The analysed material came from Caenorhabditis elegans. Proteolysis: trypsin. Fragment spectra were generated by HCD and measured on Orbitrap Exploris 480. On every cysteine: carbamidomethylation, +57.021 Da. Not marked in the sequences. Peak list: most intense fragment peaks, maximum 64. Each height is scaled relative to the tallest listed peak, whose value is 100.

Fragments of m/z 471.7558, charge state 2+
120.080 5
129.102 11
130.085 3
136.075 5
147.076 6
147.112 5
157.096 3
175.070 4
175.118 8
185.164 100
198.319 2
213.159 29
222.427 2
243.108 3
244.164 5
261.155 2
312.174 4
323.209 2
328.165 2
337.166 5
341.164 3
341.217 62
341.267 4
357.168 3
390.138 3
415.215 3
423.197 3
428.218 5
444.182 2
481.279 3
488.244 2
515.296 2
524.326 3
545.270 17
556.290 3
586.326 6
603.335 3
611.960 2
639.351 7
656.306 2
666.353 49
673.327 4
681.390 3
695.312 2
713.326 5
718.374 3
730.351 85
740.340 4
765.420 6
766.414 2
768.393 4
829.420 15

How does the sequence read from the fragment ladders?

Converting the precursor at m/z 471.7558 (2+) to neutral mass gives 941.497 Da.

From a start of water plus a proton (19.018), the y ions read from the C-terminal end:
y1 147.112: +128.094 = K
y2 244.164: +97.052 = P
y3 341.217: +97.053 = P
y5 545.270: +204.053 = perhaps G + M(+15.99) (order unknown)
y6 673.327: +128.057 = Q
y7 730.351: +57.024 = G
y8 829.420: +99.069 = V
Step from the last y ion to MH+: 113.08 = L/I

That gives LVGQ{204.053}PPK; these steps do not settle the rest. Leu and Ile weigh the same, so both are written L.

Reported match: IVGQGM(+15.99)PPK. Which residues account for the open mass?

GM(+15.99) weighs 204.057, for the gap of 204.053.
The peptide's calculated mass is 941.500 Da.

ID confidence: 99%
Fragment matches: y(1) 147.11, y(2) 244.16, y(3) 341.22, y(5) 545.27, y(6) 673.33, y(6)²⁺ 337.17, y(7) 730.35, y(8) 829.42, y(8)²⁺ 415.22, b(2) 213.16, y(1)-H2O 129.10, y(1)-NH3 130.09, y(6)-NH3 656.31, y(7)-CH4SO 666.35, y(7)-NH3 713.33, y(7)-NH3²⁺ 357.17, y(8)-CH4SO 765.42, a(2) 185.16, int(VG) 157.10, int(GQG) 243.11